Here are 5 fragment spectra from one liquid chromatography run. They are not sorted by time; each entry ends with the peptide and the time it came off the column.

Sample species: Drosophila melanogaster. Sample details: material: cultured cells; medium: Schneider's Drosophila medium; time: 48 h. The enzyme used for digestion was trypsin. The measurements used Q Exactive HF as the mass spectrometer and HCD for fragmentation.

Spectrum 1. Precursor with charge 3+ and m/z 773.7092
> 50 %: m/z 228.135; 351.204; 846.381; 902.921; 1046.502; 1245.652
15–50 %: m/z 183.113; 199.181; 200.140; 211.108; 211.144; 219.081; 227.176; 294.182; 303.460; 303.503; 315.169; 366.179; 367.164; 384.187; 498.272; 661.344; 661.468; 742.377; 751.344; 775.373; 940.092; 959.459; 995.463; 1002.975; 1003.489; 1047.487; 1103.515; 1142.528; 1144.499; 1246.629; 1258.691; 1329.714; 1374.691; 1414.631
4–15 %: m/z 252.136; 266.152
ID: LNSSIIYDRDFGYNYFGFK [very high, 99%]
What each peak is:
294.18 → y2+
351.20 → y3+
498.27 → y4+
661.34 → y5+
775.37 → y6+
995.46 → y8+
1142.53 → y9+
846.38 → y13++
902.92 → y14++
959.46 → y15++
1002.98 → y16++
1046.50 → y17++
1103.52 → y18++
228.14 → b2+
315.17 → b3+
211.11 → b2-NH3+
384.19 → b4-H2O+
200.14 → a2+
199.18 → II-CO internal
227.18 → II internal
RT (min): 59.1

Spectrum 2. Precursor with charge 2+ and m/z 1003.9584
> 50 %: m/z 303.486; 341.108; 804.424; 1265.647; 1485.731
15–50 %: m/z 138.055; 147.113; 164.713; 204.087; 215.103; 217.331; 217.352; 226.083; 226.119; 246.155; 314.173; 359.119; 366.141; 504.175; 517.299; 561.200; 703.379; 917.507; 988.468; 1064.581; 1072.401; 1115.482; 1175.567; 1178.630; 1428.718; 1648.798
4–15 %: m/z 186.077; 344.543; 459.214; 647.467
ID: ENDYGYSNFITWQELK [very high, 99%]
What each peak is:
147.11 → y1+
517.30 → y4+
703.38 → y5+
804.42 → y6+
917.51 → y7+
1064.58 → y8+
1178.63 → y9+
1265.65 → y10+
1428.72 → y11+
1485.73 → y12+
1648.80 → y13+
359.12 → b3+
226.08 → b2-H2O+
341.11 → b3-H2O+
504.18 → b4-H2O+
561.20 → b5-H2O+
1072.40 → b9-H2O+
RT (min): 60.2

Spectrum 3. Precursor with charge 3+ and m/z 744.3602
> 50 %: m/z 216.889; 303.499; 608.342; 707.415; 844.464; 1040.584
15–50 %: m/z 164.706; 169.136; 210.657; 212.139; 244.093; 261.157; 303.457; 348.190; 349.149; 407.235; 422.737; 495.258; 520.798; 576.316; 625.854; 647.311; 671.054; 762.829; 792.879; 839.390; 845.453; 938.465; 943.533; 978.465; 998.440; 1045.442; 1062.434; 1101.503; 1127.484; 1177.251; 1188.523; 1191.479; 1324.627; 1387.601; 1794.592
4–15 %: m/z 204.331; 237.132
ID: KM(+15.99)EELENGDEPVHVLFSGGK [very high, 99%]
What each peak is:
261.16 → y3+
348.19 → y4+
495.26 → y5+
608.34 → y6+
707.42 → y7+
844.46 → y8+
422.74 → y8++
943.53 → y9+
1040.58 → y10+
520.80 → y10++
792.88 → y15++
978.47 → y18++
647.31 → b5+
1062.43 → b9+
1191.48 → b10+
1387.60 → b12+
762.83 → b13++
576.32 → y11-H2O++
1324.63 → y13-NH3+
212.14 → b2-CH4SO+
998.44 → b9-CH4SO+
1127.48 → b10-CH4SO+
237.13 → VH internal
244.09 → EN internal
349.15 → FSGG internal
RT (min): 44.4

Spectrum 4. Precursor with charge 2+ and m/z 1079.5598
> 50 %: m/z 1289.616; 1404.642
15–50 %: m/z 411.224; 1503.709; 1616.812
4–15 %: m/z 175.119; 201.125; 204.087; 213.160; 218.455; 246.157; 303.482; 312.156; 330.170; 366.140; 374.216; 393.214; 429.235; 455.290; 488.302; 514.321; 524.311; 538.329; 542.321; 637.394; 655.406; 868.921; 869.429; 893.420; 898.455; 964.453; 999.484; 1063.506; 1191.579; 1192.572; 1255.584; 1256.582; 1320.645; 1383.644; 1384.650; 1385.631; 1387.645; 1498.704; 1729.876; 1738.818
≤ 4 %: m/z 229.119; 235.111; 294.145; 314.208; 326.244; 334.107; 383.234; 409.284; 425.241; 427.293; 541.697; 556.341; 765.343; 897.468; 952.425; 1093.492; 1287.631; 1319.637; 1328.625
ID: EVTVLLVDPEVAQEFQDAR [very high, 99%]
What each peak is:
175.12 → y1+
246.16 → y2+
893.42 → y7+
964.45 → y8+
1063.51 → y9+
1192.57 → y10+
1289.62 → y11+
1404.64 → y12+
1503.71 → y13+
1616.81 → y14+
1729.88 → y15+
229.12 → b2+
330.17 → b3+
429.24 → b4+
542.32 → b5+
655.41 → b6+
312.16 → b3-H2O+
411.22 → b4-H2O+
524.31 → b5-H2O+
637.39 → b6-H2O+
201.13 → a2+
514.32 → a5+
213.16 → VL internal
314.21 → TVL internal
326.24 → VLL internal
425.24 → LVDP internal
427.29 → TVLL internal
RT (min): 62.5

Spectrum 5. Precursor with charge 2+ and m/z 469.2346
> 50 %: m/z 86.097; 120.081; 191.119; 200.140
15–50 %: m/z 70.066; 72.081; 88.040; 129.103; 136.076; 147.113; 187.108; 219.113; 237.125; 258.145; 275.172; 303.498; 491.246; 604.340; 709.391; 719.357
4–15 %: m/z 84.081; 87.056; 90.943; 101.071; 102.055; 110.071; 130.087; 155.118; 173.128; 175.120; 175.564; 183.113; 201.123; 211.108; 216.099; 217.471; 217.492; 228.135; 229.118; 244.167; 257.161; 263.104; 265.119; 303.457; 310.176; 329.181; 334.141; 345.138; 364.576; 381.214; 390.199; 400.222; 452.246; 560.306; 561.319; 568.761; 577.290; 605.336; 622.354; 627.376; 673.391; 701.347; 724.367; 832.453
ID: AFDLTDQK [very high, 99%]
What each peak is:
147.11 → y1+
275.17 → y2+
390.20 → y3+
491.25 → y4+
719.36 → y6+
219.11 → b2+
334.14 → b3+
129.10 → y1-H2O+
130.09 → y1-NH3+
257.16 → y2-H2O+
258.15 → y2-NH3+
237.13 → y4-H2O++
701.35 → y6-H2O+
191.12 → a2+
201.12 → DL-CO internal
229.12 → DL internal
263.10 → FD internal
84.08 → imm(K-NH3)
86.10 → imm(L/I)
88.04 → imm(D)
101.07 → imm(Q)
120.08 → imm(F)
RT (min): 34.9